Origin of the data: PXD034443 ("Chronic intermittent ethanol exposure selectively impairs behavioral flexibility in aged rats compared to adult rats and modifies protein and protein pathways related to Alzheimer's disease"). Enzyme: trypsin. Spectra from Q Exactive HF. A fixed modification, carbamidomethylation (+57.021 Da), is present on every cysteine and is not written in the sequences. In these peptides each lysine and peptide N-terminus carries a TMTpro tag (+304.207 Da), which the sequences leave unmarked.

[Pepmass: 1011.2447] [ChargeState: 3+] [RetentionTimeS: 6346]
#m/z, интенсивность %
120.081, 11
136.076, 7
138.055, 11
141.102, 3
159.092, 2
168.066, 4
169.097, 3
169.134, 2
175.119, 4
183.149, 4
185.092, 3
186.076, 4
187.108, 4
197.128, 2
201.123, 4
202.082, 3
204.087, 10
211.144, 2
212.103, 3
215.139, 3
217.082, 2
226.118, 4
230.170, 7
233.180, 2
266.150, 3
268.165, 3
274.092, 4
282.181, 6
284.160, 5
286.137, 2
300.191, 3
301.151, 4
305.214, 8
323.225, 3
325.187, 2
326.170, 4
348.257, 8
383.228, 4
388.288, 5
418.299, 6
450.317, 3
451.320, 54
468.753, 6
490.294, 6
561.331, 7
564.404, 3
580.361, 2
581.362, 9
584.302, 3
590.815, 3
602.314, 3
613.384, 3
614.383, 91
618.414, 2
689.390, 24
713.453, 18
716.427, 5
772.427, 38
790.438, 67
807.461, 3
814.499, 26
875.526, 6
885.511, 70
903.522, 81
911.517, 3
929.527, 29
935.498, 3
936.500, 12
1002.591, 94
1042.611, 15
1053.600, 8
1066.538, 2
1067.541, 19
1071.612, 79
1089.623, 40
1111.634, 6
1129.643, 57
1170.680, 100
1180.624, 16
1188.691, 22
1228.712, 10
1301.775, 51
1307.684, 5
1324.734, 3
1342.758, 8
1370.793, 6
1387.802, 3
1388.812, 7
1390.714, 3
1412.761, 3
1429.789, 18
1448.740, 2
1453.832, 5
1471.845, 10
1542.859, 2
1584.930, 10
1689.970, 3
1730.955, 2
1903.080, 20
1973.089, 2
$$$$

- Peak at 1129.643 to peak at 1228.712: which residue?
  Difference 99.069, in line with valine (V) (residue mass 99.068).

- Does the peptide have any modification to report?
  No, nothing to report.

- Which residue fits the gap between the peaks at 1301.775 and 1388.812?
  It works out to 87.037, which fits serine (S) (residue mass 87.032).

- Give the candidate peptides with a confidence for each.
  GQAQTIVSVLSTLSNVSLDTVYK, probability 99%

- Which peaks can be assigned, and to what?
  136.08 immonium Y, 169.10 internal-VS-18, 187.11 internal-VS, 197.13 internal-TI-18, 201.12 internal-LS, 202.08 internal-SN, 215.14 internal-TI, 217.08 internal-DT, 282.18 internal-IVS-18, 300.19 internal-IVS, 301.15 internal-AQT, 305.21 whole tag, 451.32 y1, 490.29 b2, 561.33 b3, 614.38 y2, 689.39 b4, 713.45 y3, 772.43 b5-18, 790.44 b5, 814.50 y4, 875.53 a6, 885.51 b6-18, 903.52 b6, 911.52 y5-18, 929.53 y5, 1002.59 b7, 1042.61 y6, 1071.61 b8-18, 1089.62 b8, 1111.63 y7-18, 1129.64 y7, 1170.68 b9-18, 1188.69 b9, 1228.71 y8, 1301.78 b10, 1324.73 y9-18, 1342.76 y9, 1370.79 b11-18, 1388.81 b11, 1412.76 y10-17, 1429.79 y10, 1471.85 b12-18, 1542.86 y11, 1584.93 b13-18, 1689.97 b14, 1730.96 y13, 1903.08 b16, 1973.09 b17-17

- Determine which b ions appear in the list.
  b2, b3, b4, b5, b6, b7, b8, b9, b10, b11, b14 and b16.

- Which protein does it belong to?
  Coiled-coil domain-containing protein 90B, mitochondrial (Ccdc90b, Q4V897), residues 78 to 100 (shared; other genes: 1).

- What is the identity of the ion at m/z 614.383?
  Peak at m/z 614.383, assigned y2: the last 2 residues (YK), charge 1+.

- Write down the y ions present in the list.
  y1, y2, y3, y4, y5, y6, y7, y8, y9, y10, y11 and y13.